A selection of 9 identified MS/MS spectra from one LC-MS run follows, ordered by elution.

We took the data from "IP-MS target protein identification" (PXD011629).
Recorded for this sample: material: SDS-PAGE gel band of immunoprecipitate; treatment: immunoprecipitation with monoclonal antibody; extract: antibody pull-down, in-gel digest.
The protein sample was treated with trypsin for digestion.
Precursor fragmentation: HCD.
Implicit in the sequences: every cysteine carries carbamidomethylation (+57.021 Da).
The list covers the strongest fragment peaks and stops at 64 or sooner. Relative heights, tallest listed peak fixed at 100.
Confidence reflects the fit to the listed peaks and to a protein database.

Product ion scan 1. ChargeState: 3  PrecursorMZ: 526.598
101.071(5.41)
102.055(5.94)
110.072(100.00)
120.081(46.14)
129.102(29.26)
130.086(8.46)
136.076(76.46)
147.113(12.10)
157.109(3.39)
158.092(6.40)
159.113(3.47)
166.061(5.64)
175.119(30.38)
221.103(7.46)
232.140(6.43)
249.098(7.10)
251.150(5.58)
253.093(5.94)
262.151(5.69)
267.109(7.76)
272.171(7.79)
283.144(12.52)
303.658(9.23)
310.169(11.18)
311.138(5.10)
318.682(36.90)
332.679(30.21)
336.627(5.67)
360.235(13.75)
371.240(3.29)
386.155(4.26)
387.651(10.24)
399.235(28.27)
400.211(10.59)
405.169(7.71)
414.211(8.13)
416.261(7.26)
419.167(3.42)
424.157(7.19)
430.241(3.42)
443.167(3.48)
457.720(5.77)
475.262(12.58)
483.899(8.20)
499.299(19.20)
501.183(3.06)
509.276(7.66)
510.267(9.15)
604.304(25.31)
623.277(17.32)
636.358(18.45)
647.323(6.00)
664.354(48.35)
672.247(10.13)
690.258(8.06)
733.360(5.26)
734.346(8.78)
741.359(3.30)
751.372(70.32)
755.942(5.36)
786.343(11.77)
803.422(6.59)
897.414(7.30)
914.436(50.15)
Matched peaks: {"147.113": "y1", "360.235": "y3", "475.262": "y4", "604.304": "y5", "751.372": "y6", "914.436": "y7", "457.720": "y7²⁺", "399.235": "b3", "664.354": "b5", "332.679": "b5²⁺", "414.211": "b6²⁺", "129.102": "y1-H2O", "130.086": "y1-NH3", "733.360": "y6-H2O", "734.346": "y6-NH3", "897.414": "y7-NH3", "510.267": "b4-NH3", "647.323": "b5-NH3", "371.240": "a3", "636.358": "a5", "283.144": "internal-YF-CO", "311.138": "internal-YF", "101.071": "imm Q", "102.055": "imm E", "110.072": "imm H", "120.081": "imm F", "136.076": "imm Y"}
Candidates, best first:
1. RIEQHYFEDRGK [firm, 99%]
Chemical formula: C69H104N22O21 | Neutral mass: 1576.772 Da | Stretches of unproven order: R1-E3, Q4-H5, R10-G11

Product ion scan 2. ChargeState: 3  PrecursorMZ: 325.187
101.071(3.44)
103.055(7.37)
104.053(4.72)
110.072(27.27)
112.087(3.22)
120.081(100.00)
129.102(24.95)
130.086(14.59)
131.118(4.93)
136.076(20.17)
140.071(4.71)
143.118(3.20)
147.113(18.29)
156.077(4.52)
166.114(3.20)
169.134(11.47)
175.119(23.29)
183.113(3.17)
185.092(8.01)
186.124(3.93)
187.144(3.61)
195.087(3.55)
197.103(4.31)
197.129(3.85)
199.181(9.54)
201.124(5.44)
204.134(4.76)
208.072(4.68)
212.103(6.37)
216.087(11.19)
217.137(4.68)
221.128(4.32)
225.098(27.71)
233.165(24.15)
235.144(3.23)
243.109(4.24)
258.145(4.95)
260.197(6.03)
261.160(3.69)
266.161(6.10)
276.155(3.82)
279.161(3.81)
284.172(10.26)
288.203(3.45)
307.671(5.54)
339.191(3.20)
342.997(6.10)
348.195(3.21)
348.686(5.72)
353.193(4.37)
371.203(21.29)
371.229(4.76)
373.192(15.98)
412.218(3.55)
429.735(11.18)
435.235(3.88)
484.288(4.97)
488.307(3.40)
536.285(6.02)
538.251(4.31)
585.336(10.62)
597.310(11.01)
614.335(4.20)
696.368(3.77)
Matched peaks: {"147.113": "y1", "284.172": "y2", "371.203": "y3", "484.288": "y4", "585.336": "y5", "261.160": "b2", "129.102": "y1-H2O", "130.086": "y1-NH3", "266.161": "y2-H2O", "353.193": "y3-H2O", "696.368": "y6-NH3", "348.195": "y6-H2O²⁺", "348.686": "y6-NH3²⁺", "233.165": "a2", "183.113": "internal-LS-H2O", "197.103": "internal-SH-CO", "201.124": "internal-LS", "225.098": "internal-SH", "101.071": "imm Q", "110.072": "imm H", "120.081": "imm F"}
Candidates, best first:
1. FIQTLSHK [firm, 99%]
Chemical formula: C45H72N12O12 | Neutral mass: 972.539 Da | Stretches of unproven order: F1-I2

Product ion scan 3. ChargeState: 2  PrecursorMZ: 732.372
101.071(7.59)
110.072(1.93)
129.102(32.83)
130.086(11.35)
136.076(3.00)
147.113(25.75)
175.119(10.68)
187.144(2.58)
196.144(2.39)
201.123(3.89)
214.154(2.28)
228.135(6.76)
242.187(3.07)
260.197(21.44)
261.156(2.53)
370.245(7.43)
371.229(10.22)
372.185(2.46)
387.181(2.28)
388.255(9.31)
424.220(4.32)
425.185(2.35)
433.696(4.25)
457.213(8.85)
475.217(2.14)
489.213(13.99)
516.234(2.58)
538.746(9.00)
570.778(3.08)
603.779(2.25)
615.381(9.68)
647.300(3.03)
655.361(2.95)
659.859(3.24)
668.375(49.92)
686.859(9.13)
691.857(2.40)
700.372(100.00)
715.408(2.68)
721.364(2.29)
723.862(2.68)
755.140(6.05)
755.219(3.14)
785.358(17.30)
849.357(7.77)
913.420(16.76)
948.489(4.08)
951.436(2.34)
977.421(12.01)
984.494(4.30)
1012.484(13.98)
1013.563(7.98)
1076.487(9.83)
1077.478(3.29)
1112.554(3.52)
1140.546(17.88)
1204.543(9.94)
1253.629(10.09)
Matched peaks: {"147.113": "y1", "260.197": "y2", "388.255": "y3", "615.381": "y5", "1013.563": "y9", "647.300": "b5", "849.357": "b7", "425.185": "b7²⁺", "977.421": "b8", "489.213": "b8²⁺", "1076.487": "b9", "538.746": "b9²⁺", "1204.543": "b10", "129.102": "y1-H2O", "130.086": "y1-NH3", "242.187": "y2-H2O", "370.245": "y3-H2O", "371.229": "y3-NH3", "387.181": "b3-CH4SO", "785.358": "b7-CH4SO", "913.420": "b8-CH4SO", "1012.484": "b9-CH4SO", "1140.546": "b10-CH4SO", "1253.629": "b11-CH4SO", "700.372": "parent-CH4SO²⁺", "723.862": "parent-NH3²⁺", "101.071": "imm Q"}
Candidates, best first:
1. M[Oxidation]M[Oxidation]RPVSDQVQIK [firm, 99%]
Chemical formula: C60H106N18O20S2 | Neutral mass: 1462.729 Da | Stretches of unproven order: M1-R3, P4-V5, S6-D7

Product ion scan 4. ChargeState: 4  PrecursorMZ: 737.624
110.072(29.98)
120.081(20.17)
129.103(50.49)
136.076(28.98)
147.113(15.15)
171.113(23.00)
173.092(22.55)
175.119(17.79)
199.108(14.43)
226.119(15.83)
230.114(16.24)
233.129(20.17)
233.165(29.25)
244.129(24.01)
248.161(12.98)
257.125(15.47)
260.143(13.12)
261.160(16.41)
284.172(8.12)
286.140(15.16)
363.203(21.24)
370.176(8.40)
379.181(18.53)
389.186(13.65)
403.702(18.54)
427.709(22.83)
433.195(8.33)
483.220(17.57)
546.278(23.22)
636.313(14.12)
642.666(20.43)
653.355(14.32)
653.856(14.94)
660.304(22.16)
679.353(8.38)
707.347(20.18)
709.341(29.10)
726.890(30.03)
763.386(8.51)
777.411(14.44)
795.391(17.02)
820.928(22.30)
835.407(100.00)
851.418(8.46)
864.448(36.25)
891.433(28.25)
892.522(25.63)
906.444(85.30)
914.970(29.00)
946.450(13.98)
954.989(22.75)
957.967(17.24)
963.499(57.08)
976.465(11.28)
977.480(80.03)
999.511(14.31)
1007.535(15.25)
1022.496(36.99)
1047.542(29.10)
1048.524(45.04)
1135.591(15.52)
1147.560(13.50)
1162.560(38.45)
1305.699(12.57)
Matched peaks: {"147.113": "y1", "284.172": "y2", "892.522": "y8", "1007.535": "y9", "1135.591": "y10", "1305.699": "y12", "653.355": "y12²⁺", "726.890": "y13²⁺", "777.411": "y14²⁺", "820.928": "y15²⁺", "864.448": "y16²⁺", "914.970": "y17²⁺", "963.499": "y18²⁺", "642.666": "y18³⁺", "1047.542": "y20²⁺", "260.143": "b2", "389.186": "b3", "660.304": "b6", "379.181": "b7²⁺", "427.709": "b8²⁺", "1022.496": "b10", "129.103": "y1-H2O", "954.989": "y18-NH3²⁺", "370.176": "b7-H2O²⁺", "171.113": "internal-GL", "199.108": "internal-PT", "286.140": "internal-PTS", "363.203": "internal-PPPA", "110.072": "imm H", "120.081": "imm F", "653.856": "y12²⁺ M+1"}
Candidates, best first:
1. MKEPSSPPPAPTSSTFGLQDGNLRAPHK [firm, 99%]
Chemical formula: C128H203N37O41S | Neutral mass: 2946.467 Da | Stretches of unproven order: M1-K2, P4-S6, P9-A10, G17-L18, G21-P26

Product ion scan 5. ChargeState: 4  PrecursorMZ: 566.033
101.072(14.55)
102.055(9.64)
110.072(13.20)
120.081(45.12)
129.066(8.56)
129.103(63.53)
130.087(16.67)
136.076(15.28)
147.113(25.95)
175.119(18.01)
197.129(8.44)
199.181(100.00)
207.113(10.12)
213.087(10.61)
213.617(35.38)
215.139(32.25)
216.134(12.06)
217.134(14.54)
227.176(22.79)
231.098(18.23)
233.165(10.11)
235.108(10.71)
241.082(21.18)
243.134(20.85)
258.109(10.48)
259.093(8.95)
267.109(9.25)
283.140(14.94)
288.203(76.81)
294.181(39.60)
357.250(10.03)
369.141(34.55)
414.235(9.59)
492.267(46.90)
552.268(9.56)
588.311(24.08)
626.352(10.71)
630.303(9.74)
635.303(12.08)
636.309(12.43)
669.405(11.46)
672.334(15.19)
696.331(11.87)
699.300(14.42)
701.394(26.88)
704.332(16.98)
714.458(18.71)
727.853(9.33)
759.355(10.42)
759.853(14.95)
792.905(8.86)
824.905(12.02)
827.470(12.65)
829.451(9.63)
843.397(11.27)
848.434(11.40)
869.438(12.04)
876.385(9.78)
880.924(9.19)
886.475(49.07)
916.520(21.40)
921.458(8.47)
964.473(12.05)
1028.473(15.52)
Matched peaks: {"147.113": "y1", "294.181": "y2", "552.268": "y4", "699.300": "y5", "1028.473": "y8", "704.332": "y11²⁺", "824.905": "y13²⁺", "227.176": "b2", "129.103": "y1-H2O", "130.087": "y1-NH3", "635.303": "y5-CH4SO", "964.473": "y8-CH4SO", "672.334": "y11-CH4SO²⁺", "759.355": "y12-H2O²⁺", "759.853": "y12-NH3²⁺", "792.905": "y13-CH4SO²⁺", "199.181": "a2", "101.072": "imm Q", "102.055": "imm E", "110.072": "imm H", "120.081": "imm F"}
Candidates, best first:
1. LLEEQLQHEISNKM[Oxidation]EEFK [good, 90%]
Chemical formula: C98H157N25O34S | Neutral mass: 2260.103 Da | Stretches of unproven order: E3-Q5, L6-Q7, H8-I10, S11-K13
Looks chimeric with: FPGQLNADLR/2 at m/z 565.80, with y1 175.119, y2 288.203, y5 588.311, y6 701.394, y7 829.451, b8 843.397, y8 886.475

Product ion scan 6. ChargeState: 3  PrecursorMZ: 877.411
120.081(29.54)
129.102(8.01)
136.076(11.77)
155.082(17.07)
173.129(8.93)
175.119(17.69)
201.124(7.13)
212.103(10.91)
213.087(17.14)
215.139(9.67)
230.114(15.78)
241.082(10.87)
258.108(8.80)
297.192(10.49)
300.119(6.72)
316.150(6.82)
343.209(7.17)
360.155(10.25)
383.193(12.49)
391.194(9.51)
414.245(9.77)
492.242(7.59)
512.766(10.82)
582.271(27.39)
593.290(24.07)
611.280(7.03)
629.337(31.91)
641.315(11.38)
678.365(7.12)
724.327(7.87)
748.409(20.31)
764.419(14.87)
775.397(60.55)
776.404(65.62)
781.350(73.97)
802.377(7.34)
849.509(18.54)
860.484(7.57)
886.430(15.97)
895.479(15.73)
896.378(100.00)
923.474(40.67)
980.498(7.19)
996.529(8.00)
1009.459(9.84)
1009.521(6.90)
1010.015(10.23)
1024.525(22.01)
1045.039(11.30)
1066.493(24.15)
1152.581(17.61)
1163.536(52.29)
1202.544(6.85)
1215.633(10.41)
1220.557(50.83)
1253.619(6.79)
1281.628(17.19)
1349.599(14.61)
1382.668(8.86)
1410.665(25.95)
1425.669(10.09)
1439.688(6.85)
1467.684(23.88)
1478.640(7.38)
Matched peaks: {"175.119": "y1", "391.194": "y3", "492.242": "y4", "593.290": "y5", "724.327": "y6", "781.350": "y7", "896.378": "y8", "1009.459": "y9", "1066.493": "y10", "1163.536": "y11", "582.271": "y11²⁺", "1220.557": "y12", "1349.599": "y13", "1478.640": "y14", "343.209": "b3", "414.245": "b4", "629.337": "b6", "776.404": "b7", "923.474": "b8", "1024.525": "b9", "512.766": "b9²⁺", "1152.581": "b10", "1281.628": "b11", "641.315": "b11²⁺", "1410.665": "b12", "1467.684": "b13", "1202.544": "y12-H2O", "802.377": "b15-H2O²⁺", "748.409": "a7", "895.479": "a8", "996.529": "a9", "1382.668": "a12", "1439.688": "a13", "155.082": "internal-GP", "212.103": "internal-GPG", "230.114": "internal-TQ", "258.108": "internal-QE", "383.193": "internal-PGID", "120.081": "imm F"}
Candidates, best first:
1. RSVASQFFTQEEGPGIDGMTTSER [firm, 99%]
Chemical formula: C110H172N32O41S | Neutral mass: 2629.211 Da | Stretches of unproven order: R1-V3, S5-Q6, S22-E23

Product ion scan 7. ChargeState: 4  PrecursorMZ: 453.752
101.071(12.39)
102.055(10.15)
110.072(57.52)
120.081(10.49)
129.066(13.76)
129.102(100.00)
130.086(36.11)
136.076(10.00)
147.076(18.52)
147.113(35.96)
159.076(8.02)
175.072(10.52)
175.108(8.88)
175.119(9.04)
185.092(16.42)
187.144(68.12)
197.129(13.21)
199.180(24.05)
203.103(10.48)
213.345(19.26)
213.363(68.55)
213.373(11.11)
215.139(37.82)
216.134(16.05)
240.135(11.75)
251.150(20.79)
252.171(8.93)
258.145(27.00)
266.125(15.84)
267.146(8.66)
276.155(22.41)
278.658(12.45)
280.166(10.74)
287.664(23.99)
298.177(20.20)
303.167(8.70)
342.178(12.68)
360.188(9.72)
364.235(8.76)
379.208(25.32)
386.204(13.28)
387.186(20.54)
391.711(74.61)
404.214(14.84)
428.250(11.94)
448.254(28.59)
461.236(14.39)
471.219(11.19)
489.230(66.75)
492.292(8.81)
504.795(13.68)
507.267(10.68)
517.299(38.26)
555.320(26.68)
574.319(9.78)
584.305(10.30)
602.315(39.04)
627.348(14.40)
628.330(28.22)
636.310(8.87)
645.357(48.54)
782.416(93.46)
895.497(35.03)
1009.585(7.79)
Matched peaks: {"147.113": "y1", "276.155": "y2", "404.214": "y3", "517.299": "y4", "645.357": "y5", "782.416": "y6", "391.711": "y6²⁺", "895.497": "y7", "448.254": "y7²⁺", "504.795": "y8²⁺", "555.320": "y9²⁺", "175.072": "b2", "303.167": "b3", "360.188": "b4", "489.230": "b5", "602.315": "b6", "129.102": "y1-H2O", "130.086": "y1-NH3", "258.145": "y2-H2O", "386.204": "y3-H2O", "387.186": "y3-NH3", "627.348": "y5-H2O", "628.330": "y5-NH3", "342.178": "b4-H2O", "471.219": "b5-H2O", "584.305": "b6-H2O", "147.076": "a2", "461.236": "a5", "574.319": "a6", "175.108": "internal-TT-CO", "185.092": "internal-TT-H2O", "187.144": "internal-LT-CO", "197.129": "internal-LT-H2O", "203.103": "internal-TT", "215.139": "internal-LT", "216.134": "internal-SK", "251.150": "internal-IH", "266.125": "internal-HQ", "364.235": "internal-LIH", "379.208": "internal-IHQ", "428.250": "internal-KGEL", "492.292": "internal-LIHQ", "507.267": "internal-HQLQ", "101.071": "imm Q", "102.055": "imm E", "110.072": "imm H"}
Candidates, best first:
1. SSKGELTTLIHQLQEK [firm, 99%]
Chemical formula: C78H134N22O27 | Neutral mass: 1810.979 Da | Stretches of unproven order: none

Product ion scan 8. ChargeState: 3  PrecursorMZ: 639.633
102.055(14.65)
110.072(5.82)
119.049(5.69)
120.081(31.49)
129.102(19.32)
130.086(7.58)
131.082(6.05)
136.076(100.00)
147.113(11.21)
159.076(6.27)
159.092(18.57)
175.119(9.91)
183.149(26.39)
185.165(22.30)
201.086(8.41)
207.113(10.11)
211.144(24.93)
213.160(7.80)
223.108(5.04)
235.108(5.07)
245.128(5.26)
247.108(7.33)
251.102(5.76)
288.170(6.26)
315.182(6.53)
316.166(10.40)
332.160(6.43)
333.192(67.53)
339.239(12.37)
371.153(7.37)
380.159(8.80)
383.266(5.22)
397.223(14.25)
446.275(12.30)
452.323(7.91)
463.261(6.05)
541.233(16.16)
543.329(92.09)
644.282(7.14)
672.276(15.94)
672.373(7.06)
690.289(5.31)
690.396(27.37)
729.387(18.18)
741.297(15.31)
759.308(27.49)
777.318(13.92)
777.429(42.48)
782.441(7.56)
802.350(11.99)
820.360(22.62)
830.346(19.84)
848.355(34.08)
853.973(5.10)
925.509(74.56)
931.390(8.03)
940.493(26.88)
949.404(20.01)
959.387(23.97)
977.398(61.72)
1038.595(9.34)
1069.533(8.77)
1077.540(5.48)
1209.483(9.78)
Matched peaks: {"147.113": "y1", "333.192": "y2", "446.275": "y3", "543.329": "y4", "690.396": "y5", "777.429": "y6", "940.493": "y7", "1069.533": "y8", "690.289": "b6", "777.318": "b7", "848.355": "b8", "977.398": "b9", "129.102": "y1-H2O", "130.086": "y1-NH3", "315.182": "y2-H2O", "316.166": "y2-NH3", "541.233": "b5-H2O", "672.276": "b6-H2O", "759.308": "b7-H2O", "380.159": "b7-H2O²⁺", "830.346": "b8-H2O", "959.387": "b9-H2O", "1209.483": "b11-H2O", "102.055": "a1", "820.360": "a8", "949.404": "a9", "131.082": "internal-SA-CO", "159.076": "internal-SA", "183.149": "internal-PI-CO", "201.086": "internal-AE", "207.113": "internal-SF-CO", "211.144": "internal-PI", "223.108": "internal-YS-CO", "235.108": "internal-SF", "245.128": "internal-FP", "251.102": "internal-YS", "332.160": "internal-SFP", "397.223": "internal-PIW", "120.081": "imm F", "136.076": "imm Y", "159.092": "imm W"}
Candidates, best first:
1. ETDRGMSAEYSFPIWK [firm, 99%]
Chemical formula: C86H125N21O27S | Neutral mass: 1915.877 Da | Stretches of unproven order: E1-M6

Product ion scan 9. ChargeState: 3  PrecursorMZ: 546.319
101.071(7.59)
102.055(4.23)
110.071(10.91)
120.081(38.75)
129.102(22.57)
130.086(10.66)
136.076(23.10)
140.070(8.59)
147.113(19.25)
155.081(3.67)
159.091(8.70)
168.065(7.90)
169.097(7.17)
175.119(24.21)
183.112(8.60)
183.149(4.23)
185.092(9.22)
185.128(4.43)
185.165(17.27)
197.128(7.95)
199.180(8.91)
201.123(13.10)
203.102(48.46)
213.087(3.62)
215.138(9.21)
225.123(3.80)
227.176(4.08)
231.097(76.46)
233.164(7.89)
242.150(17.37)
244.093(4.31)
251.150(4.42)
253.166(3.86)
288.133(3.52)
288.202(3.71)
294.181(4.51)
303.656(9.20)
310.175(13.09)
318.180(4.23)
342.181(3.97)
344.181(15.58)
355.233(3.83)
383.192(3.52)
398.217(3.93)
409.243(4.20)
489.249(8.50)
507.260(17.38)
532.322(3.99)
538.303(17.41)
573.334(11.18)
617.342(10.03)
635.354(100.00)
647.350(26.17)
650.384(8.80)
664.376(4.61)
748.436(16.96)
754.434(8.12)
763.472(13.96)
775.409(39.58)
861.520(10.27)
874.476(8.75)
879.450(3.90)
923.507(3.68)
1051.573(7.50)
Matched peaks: {"147.113": "y1", "310.175": "y2", "409.243": "y3", "650.384": "y5", "763.472": "y6", "532.322": "b4", "647.350": "b5", "775.409": "b6", "874.476": "b7", "129.102": "y1-H2O", "130.086": "y1-NH3", "253.166": "b2-NH3", "355.233": "internal-LQL", "101.071": "imm Q", "136.076": "imm Y"}
Candidates, best first:
1. LRYVDQVLQLVYK [firm, 99%]
Chemical formula: C77H125N19O20 | Neutral mass: 1635.935 Da | Stretches of unproven order: L1-V4, Q9-L10